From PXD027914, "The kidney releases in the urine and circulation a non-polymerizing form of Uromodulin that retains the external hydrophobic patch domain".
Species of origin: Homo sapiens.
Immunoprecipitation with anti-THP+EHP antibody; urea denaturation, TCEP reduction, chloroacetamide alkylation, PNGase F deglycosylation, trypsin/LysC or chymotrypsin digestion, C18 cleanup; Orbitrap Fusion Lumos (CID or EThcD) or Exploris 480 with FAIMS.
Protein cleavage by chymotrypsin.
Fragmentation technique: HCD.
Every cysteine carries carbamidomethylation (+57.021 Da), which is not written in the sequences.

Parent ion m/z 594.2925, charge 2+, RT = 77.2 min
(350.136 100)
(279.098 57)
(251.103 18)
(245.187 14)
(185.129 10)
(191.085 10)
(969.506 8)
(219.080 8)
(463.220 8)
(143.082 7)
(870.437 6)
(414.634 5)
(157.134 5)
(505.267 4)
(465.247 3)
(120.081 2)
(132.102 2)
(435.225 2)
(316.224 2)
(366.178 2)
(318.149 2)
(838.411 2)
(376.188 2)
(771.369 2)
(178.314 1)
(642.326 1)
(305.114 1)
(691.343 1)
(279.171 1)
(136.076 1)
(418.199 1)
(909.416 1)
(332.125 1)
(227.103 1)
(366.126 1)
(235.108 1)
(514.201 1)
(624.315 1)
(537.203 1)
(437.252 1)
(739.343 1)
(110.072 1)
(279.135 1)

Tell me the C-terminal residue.
Leucine or isoleucine, i.e. L/I.

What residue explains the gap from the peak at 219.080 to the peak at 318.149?
The step is 99.069; valine (V) has residue mass 99.068 and matches it.

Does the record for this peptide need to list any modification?
No.

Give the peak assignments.
  110.07 immonium H
  120.08 immonium F
  132.10 y_1
  191.09 a_2
  219.08 b_2
  279.17 y_2
  318.15 b_3
  505.27 y_4
  624.32 y_5-H2O
  642.33 y_5
  771.37 y_6
  870.44 y_7
  909.42 b_8
  969.51 y_8

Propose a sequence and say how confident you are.
SMVVEHPEFL
Match confidence: 99%

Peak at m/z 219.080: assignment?
Ion: b_2. m/z: 219.080. Corresponds to the first 2 residues (SM), charge 1+.

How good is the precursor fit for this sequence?
The theoretical value, m/z 594.2919, yields a relative error of +1.0 ppm.